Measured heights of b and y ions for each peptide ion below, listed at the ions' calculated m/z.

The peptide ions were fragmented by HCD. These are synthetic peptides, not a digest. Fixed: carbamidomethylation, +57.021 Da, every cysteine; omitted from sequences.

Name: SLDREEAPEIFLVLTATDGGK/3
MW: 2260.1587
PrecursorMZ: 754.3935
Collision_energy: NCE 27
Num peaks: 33
147.113 2 y1
201.123 2 b2
204.134 3 y2
261.156 19 y3
376.183 10 y4
381.703 1 y8++
449.717 5 b8++
477.230 20 y5
487.779 1 y10++
514.238 16 b9++
548.267 43 y6
561.314 2 y11++
570.780 51 b10++
644.314 100 b11++
649.315 84 y7
700.856 58 b12++
730.337 7 b6
730.903 3 y14++
750.391 26 b13++
762.399 86 y8
801.374 22 b7
806.933 4 b14++
857.457 5 b15++
861.468 68 y9
895.465 2 y17++
974.552 25 y10
1027.469 34 b9
1121.620 14 y11
1140.553 45 b10
1234.704 2 y12
1287.622 25 b11
1400.706 11 b12
1499.774 2 b13

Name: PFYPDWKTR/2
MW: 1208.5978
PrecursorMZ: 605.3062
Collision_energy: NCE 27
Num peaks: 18
175.119 2 y1
245.128 72 b2
276.167 2 y2
353.188 1 y5++
401.714 9 y6++
404.262 2 y3
408.192 30 b3
483.246 28 y7++
505.245 1 b4
556.780 6 y8++
590.341 16 y4
620.271 3 b5
705.368 5 y5
802.421 100 y6
806.351 1 b6
965.484 51 y7
1035.493 1 b8
1112.552 15 y8

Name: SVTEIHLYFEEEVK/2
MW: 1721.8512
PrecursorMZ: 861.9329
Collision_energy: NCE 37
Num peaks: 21
147.113 100 y1
187.108 85 b2
246.181 63 y2
288.155 56 b3
375.224 16 y3
417.198 63 b4
504.266 24 y4
530.282 19 b5
597.295 18 y9++
633.309 24 y5
667.341 85 b6
780.425 71 b7
943.441 93 y7
1056.525 46 y8
1090.557 15 b9
1193.584 45 y9
1219.599 19 b10
1306.668 14 y10
1348.642 23 b11
1477.685 11 b12
1536.758 8 y12

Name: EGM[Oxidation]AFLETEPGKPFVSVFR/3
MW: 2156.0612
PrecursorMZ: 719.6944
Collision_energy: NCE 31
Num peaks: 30
175.119 9 y1
187.071 6 b2
322.187 4 y2
334.107 26 b3
405.144 8 b4
421.256 2 y3
426.242 16 y7++
490.290 6 y8++
508.288 16 y4
518.801 2 y9++
552.212 4 b5
567.327 80 y10++
607.356 10 y5
631.848 6 y11++
665.296 2 b6
682.372 25 y12++
746.893 48 y13++
754.425 7 y6
803.435 72 y14++
851.477 100 y7
876.970 37 y15++
912.488 27 y16++
979.572 2 y8
986.006 2 y17++
1014.517 2 y18++
1036.594 5 y9
1133.647 43 y10
1262.689 4 y11
1363.737 4 y12
1492.779 2 y13

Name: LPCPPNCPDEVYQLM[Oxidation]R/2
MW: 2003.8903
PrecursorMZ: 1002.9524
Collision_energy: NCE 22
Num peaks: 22
175.119 16 y1
211.144 1 b2
371.175 14 b3
435.238 2 y3
563.297 3 y4
679.323 4 b6
726.360 3 y5
769.342 3 y12++
817.869 100 y13++
839.354 5 b7
897.884 51 y14++
946.410 24 y15++
1051.434 3 b9
1166.551 8 y9
1279.545 3 b11
1326.582 3 y10
1537.677 3 y12
1570.667 3 b13
1634.730 14 y13
1683.750 4 b14
1794.761 4 y14
1830.786 5 b15

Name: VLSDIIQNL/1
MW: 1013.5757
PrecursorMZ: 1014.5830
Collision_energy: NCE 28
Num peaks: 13
132.102 3 y1
213.160 11 b2
246.145 10 y2
300.192 2 b3
374.203 22 y3
415.219 59 b4
487.287 14 y4
528.303 100 b5
600.372 2 y5
641.387 38 b6
769.445 20 b7
802.430 2 y7
883.488 14 b8

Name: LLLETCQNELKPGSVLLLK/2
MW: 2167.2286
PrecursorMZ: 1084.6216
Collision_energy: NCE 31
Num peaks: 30
147.113 15 y1
227.175 63 b2
260.197 29 y2
340.259 18 b3
373.281 22 y3
469.302 11 b4
486.365 18 y4
570.350 6 b5
585.433 5 y5
672.465 2 y6
729.487 3 y7
730.380 4 b6
799.950 6 y14++
826.540 100 y8
850.474 18 y15++
858.439 3 b7
898.485 5 b16++
914.995 13 y16++
954.635 24 y9
1028.080 3 y18++
1067.719 18 y10
1101.525 17 b9
1214.609 12 b10
1310.804 13 y12
1342.703 5 b11
1438.863 8 y13
1598.893 8 y14
1699.941 10 y15
1828.984 5 y16
1942.068 2 y17

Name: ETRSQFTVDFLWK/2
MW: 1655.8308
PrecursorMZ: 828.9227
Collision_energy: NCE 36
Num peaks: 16
147.113 23 y1
333.192 37 y2
387.199 2 b3
446.276 4 y3
474.231 2 b4
532.754 3 b9++
593.345 7 y4
602.289 5 b5
749.358 8 b6
755.870 2 b12++
764.401 2 y12++
850.405 7 b7
949.474 3 b8
1064.501 100 b9
1211.569 25 b10
1324.653 16 b11